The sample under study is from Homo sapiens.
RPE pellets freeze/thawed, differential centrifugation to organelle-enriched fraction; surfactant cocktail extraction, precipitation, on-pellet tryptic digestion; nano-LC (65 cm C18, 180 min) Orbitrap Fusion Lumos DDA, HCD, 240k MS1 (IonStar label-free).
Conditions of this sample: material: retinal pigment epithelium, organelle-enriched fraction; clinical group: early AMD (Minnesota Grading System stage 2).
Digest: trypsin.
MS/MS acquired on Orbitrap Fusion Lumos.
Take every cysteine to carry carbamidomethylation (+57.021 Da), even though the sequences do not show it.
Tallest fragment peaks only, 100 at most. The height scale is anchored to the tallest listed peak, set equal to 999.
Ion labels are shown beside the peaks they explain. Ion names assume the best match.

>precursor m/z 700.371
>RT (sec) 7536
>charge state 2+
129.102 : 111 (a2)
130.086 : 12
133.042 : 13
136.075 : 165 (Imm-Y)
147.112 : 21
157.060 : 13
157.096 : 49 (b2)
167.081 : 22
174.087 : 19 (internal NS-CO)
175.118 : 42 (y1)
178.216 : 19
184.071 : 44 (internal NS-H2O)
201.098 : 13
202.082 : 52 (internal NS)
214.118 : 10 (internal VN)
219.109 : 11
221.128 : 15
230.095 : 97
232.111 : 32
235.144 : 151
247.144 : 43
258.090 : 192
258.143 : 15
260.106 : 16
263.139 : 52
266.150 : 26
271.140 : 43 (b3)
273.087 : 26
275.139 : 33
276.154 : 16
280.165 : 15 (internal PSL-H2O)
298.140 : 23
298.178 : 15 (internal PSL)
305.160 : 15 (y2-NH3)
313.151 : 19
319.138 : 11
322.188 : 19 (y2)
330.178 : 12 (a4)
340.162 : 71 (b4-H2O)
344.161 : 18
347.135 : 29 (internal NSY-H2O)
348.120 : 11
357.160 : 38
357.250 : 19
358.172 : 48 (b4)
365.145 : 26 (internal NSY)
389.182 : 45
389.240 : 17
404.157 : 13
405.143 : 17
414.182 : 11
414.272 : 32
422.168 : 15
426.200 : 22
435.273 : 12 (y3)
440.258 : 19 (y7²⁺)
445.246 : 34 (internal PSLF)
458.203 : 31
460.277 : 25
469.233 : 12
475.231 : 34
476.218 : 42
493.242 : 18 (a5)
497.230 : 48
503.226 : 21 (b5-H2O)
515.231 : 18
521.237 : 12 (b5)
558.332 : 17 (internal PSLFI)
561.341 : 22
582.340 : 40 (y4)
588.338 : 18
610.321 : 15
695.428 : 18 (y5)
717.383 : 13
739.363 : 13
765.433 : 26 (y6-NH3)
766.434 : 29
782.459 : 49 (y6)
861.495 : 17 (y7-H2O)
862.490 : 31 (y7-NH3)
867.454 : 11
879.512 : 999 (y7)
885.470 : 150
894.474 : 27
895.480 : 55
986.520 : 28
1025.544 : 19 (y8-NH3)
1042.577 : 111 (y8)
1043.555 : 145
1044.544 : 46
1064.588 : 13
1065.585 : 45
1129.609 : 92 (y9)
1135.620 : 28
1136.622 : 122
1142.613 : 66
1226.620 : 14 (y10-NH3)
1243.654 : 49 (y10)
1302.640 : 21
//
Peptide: GVNSYPSLFIFR
Confidence in the match: 0.99
Mods: none; Molecular formula: C67H98N16O17; Monoisotopic mass: 1398.7296 Da; Cleavages seen: 10 of 11; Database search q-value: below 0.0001; Organism: Homo sapiens
Probable second peptide in the scan: YVAGIEGFFGPLK/2 at m/z 699.38, with y1 147.112, b2 263.139, y3 357.250, y4 414.272, y5 561.341, y8 894.474, y11 1135.620